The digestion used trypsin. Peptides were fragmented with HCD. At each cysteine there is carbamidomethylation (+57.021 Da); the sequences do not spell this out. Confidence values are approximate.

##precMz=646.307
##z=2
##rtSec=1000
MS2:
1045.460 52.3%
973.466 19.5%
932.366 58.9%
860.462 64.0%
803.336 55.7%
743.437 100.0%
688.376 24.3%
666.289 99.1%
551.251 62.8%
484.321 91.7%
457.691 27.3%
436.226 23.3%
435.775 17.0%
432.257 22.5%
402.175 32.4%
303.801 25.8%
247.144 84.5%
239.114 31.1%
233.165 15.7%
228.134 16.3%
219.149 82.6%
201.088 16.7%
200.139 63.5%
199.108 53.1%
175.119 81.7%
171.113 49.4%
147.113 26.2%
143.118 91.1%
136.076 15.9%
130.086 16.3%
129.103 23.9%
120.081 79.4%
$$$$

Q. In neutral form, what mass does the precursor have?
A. With 1.00728 as the proton mass, (m/z − 1.00728) × 2 = 1290.599 Da.

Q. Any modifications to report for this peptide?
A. Yes, report deamidation on N6.

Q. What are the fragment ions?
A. 175.119 y1, 436.226 y3, 551.251 y4, 666.289 y5, 803.336 y6, 402.175 y6++, 932.366 y7, 1045.460 y8, 247.144 b2, 457.691 y7-H2O++, 219.149 a2, 120.081 imm. F

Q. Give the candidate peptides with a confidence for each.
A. VFIEHN[+0.9840]DNFR
Confidence: confident, 99%
Not ruled out: none close

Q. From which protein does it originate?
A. Sulfite reductase [NADPH] flavoprotein alpha-component (cysJ, Q8X7U1), residues 437 to 446.

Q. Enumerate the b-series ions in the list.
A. b2.

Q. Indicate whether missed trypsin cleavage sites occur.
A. None were missed.